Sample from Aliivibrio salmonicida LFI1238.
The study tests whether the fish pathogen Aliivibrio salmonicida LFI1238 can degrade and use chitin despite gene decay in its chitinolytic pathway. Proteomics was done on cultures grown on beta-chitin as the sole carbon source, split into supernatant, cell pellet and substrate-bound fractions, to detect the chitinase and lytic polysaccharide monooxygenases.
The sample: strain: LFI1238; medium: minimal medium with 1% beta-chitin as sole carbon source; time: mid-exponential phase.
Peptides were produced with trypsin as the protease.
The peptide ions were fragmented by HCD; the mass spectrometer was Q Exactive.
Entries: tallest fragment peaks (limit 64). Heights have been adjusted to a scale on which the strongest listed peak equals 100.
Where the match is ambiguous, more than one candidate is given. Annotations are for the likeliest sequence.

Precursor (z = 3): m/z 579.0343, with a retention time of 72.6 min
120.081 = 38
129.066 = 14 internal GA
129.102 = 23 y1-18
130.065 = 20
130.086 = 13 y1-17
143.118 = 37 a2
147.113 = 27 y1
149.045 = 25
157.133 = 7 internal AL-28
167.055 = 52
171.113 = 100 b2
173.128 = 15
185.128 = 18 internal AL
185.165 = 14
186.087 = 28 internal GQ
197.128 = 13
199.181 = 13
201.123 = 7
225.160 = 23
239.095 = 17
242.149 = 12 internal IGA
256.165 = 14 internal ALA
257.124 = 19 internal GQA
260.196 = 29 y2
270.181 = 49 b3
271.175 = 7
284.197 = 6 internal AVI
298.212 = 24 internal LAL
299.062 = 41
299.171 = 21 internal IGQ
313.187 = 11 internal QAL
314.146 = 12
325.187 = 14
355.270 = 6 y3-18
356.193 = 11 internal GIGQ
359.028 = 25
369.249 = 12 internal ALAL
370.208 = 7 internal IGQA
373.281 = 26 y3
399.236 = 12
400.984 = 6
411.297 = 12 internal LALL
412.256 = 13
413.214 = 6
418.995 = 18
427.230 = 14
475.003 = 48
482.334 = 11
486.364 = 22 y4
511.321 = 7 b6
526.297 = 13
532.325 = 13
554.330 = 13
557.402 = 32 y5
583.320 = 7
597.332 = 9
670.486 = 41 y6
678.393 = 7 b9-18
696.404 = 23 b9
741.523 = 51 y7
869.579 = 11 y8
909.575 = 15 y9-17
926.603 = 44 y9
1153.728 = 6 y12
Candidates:
1. VAVIGAAGGIGQALALLLK - confident
Modified residues: none
Formula: C80H143N21O21
Precursor mass error: +2.5 ppm
Bonds covered: 14 of 18
From protein: Malate dehydrogenase (mdh, B6EL39)
Organism: Aliivibrio salmonicida